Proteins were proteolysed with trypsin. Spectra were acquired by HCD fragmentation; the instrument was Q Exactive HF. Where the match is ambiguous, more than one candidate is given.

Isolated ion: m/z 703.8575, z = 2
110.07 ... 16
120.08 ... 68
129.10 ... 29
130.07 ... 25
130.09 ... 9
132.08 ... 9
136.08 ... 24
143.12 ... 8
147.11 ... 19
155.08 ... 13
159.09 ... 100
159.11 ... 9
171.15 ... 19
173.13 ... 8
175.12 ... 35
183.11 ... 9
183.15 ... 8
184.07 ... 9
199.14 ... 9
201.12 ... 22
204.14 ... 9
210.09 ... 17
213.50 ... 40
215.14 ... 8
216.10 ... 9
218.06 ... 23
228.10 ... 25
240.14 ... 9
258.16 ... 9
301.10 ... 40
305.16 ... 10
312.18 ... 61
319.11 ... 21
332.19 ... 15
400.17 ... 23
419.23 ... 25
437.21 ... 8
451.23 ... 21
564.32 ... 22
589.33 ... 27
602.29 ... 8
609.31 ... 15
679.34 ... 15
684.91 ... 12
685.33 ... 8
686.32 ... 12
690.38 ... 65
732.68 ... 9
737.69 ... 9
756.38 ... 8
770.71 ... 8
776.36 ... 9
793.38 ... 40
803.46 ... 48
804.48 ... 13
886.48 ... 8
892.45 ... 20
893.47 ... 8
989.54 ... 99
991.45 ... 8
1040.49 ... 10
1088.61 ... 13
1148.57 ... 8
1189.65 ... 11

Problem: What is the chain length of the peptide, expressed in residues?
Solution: Number of residues: 14.

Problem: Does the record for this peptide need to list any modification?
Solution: Reportable modification: yes; carbamidomethylation on C2.

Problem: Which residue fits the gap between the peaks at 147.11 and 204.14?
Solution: gap=57.03; residue=glycine (G); residue mass=57.02

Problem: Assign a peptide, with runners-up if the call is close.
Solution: GC[Carbamidomethyl]TVWLTGLSGAGK 99%

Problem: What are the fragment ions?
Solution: 159.09 = W immonium | 989.54 = y10 | 690.38 = y8 | 803.46 = y9 | 301.10 = b3-H2O | 129.10 = y1-H2O | 589.33 = y7 | 419.23 = y5 | 218.06 = b2 | 400.17 = b4-H2O | 201.12 = TV internal | 319.11 = b3 | 147.11 = y1 | 332.19 = y4 | 1088.61 = y11 | 1189.65 = y12 | 216.10 = SGA internal | 130.09 = y1-NH3 | 183.11 = TV-H2O internal | 204.14 = y2 | 215.14 = LT internal | 173.13 = TV-CO internal

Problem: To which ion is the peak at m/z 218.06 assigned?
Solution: m/z 218.06 = b2; the first 2 residues (GC), charge 1+.

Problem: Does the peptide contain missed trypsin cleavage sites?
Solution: No site was missed.

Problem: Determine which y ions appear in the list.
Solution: y1, y2, y4, y5, y7, y8, y9, y10, y11 and y12.